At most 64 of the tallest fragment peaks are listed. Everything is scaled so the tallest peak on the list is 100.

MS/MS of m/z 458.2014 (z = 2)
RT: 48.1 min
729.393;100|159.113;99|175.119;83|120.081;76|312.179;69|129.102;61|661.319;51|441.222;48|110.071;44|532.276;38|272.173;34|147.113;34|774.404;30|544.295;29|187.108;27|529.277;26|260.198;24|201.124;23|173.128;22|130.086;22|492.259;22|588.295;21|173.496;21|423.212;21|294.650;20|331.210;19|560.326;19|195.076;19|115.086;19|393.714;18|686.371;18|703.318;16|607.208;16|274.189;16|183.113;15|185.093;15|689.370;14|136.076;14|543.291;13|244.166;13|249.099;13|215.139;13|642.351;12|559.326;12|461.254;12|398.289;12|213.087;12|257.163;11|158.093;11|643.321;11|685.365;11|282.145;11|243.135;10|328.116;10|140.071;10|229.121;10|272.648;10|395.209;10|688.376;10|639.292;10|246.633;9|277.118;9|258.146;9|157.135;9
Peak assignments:
| m/z | ion |
|---|---|
| 110.071 | H immonium |
| 120.081 | F immonium |
| 158.093 | y1-NH3 |
| 175.119 | y1 |
| 185.093 | a2 |
| 195.076 | b2-H2O |
| 213.087 | b2 |
| 294.650 | y4++ |
| 312.179 | y2 |
| 328.116 | b3 |
| 423.212 | y3-H2O |
| 441.222 | y3 |
| 588.295 | y4 |
| 703.318 | y5 |
Proposed peptide: (-17.03)-QTDFEHR [very strong]
Chemical formula: C39H54N12O14
Mass error: +0.0 ppm
Bond coverage: 5 of 6
Neutral mass: 914.388 Da

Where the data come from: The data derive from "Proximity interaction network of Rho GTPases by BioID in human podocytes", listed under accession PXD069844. Species of origin: Homo sapiens. Experimental condition: material: immortalized podocytes, streptavidin pulldown; treatment: BioID bait Rac1; genotype: nucleotide-free mutant. The enzyme used for digestion was trypsin. The instrument used was Orbitrap Fusion.